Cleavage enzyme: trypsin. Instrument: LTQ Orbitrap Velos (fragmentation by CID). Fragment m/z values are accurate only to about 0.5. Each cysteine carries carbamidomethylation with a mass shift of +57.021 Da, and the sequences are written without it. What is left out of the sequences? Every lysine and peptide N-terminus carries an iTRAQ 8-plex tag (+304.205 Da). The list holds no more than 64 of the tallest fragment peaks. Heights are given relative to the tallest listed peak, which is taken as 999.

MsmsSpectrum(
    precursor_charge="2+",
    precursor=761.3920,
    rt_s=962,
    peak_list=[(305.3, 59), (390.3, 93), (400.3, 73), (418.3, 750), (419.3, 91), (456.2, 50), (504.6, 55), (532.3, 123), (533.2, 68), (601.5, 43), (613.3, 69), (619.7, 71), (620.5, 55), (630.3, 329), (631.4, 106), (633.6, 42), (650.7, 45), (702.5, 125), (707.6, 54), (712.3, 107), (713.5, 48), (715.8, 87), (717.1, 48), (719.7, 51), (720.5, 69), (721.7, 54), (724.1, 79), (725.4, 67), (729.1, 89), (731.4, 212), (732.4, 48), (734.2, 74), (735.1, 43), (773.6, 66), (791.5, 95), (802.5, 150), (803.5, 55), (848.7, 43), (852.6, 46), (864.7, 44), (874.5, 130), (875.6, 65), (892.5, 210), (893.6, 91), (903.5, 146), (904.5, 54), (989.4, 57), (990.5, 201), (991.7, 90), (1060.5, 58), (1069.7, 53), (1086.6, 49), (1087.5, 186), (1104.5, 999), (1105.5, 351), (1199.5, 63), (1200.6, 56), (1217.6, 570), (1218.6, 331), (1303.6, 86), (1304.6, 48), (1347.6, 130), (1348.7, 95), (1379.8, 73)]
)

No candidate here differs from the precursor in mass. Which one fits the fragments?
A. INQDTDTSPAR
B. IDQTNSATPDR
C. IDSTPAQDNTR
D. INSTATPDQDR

Option D. Matched b and y ion counts: 6 for A, 5 for B, 9 for C and 15 for D.

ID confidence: very high
Assigned peaks:
390.3  a1
400.3  y3-H2O
418.3  y3
419.3  y3 M+1
532.3  b2
533.2  y4
601.5  b3-H2O
613.3  y5-NH3
630.3  y5
631.4  y5 M+1
702.5  b4-H2O
720.5  b4
731.4  y6
732.4  y6 M+1
773.6  b5-H2O
791.5  b5
802.5  y7
803.5  y7 M+1
864.7  a6
874.5  b6-H2O
892.5  b6
893.6  b6 M+1
903.5  y8
904.5  y8 M+1
990.5  y9
991.7  y9 M+1
1086.6  b8-H2O
1087.5  y10-NH3 or b8-NH3
1104.5  y10
1105.5  y10 M+1
1347.6  b10
1348.7  b10 M+1